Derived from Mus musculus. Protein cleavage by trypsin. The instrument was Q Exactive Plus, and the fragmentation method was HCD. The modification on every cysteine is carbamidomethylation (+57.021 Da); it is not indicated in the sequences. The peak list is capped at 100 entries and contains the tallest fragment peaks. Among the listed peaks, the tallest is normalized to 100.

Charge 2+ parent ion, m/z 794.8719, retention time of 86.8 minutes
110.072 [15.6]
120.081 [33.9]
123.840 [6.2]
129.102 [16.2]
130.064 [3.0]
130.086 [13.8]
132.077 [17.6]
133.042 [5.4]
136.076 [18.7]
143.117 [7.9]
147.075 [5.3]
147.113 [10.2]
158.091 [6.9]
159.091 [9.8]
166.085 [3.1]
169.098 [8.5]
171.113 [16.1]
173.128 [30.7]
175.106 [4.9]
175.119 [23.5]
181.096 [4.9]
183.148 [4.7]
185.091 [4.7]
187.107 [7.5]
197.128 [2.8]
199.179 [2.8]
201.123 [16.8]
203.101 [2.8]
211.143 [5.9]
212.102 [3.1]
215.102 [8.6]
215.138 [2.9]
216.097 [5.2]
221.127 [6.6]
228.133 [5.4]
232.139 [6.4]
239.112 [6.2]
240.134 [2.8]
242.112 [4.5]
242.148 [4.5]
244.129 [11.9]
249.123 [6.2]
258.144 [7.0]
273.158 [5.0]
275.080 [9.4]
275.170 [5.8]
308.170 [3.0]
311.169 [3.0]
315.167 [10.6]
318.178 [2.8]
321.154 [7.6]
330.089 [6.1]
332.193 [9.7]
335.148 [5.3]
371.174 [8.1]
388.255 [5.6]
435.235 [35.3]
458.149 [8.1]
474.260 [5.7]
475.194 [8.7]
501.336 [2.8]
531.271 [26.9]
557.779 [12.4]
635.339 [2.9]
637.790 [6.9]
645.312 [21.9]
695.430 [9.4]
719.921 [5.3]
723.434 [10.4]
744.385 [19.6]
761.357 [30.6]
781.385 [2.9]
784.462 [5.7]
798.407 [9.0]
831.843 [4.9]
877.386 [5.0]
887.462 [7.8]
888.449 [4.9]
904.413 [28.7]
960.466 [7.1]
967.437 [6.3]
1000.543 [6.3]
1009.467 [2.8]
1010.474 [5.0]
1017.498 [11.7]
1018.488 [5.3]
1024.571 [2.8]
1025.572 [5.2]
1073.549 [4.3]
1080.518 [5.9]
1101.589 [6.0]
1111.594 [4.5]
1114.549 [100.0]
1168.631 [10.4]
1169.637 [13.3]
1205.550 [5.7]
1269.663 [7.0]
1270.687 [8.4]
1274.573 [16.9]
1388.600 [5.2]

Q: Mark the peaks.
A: y1 = 175.12, y2 = 335.15, y4 = 531.27, y5 = 645.31, y6 = 744.39, y7 = 904.41, y8 = 1017.50, y9 = 1114.55, y9++ = 557.78, y10 = 1274.57, y10++ = 637.79, b2 = 201.12, b3 = 315.17, b4 = 475.19, y1-NH3 = 158.09, a2 = 173.13, int(VNP) = 311.17, int(CPL) = 371.17, imm(C(cam)) = 133.04

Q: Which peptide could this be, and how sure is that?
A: SLNCPLCVNPVCR (very strong, 99%)

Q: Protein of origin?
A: Ferrochelatase, mitochondrial (Fech, P22315), residues 399 to 411.

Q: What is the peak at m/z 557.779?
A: The identity of the m/z 557.779 peak is y9++: the last 9 residues (PLCVNPVCR), charge 2+.